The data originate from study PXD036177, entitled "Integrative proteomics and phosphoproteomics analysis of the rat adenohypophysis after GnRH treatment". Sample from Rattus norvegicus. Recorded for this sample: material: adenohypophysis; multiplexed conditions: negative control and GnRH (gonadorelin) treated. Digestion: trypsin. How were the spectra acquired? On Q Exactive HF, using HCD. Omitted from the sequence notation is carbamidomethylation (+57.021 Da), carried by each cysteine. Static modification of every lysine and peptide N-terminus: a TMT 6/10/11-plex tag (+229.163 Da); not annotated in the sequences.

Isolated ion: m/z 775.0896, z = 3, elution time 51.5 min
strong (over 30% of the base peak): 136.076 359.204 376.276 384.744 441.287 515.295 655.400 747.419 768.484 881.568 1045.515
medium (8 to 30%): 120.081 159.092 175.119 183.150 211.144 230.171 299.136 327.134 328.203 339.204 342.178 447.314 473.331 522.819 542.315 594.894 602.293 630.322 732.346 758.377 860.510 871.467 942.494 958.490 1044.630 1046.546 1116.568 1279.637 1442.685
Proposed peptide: SPQLLIYYASSLQDGVPSR - almost certain
Molecular formula: C102[13C]4H168N25[15N]O32
Calculated mass: 2322.2423 Da
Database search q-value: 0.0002
Observed mass: 2322.247 Da
Order not shown by the fragments: S1-Q3, A9-S10, G15-V16, P17-S18
What each peak is:
  136.076 immonium Y
  175.119 y1
  230.171 intact tag
  327.134 int(YY)
  339.204 int(PQL)
  342.178 y3-17
  359.204 y3
  515.295 y5
  542.315 b3
  630.322 y6
  655.400 b4
  758.377 y7
  768.484 b5
  871.467 y8
  881.568 b6
  958.490 y9
  1044.630 b7
  1116.568 y11
  1279.637 y12
  1442.685 y13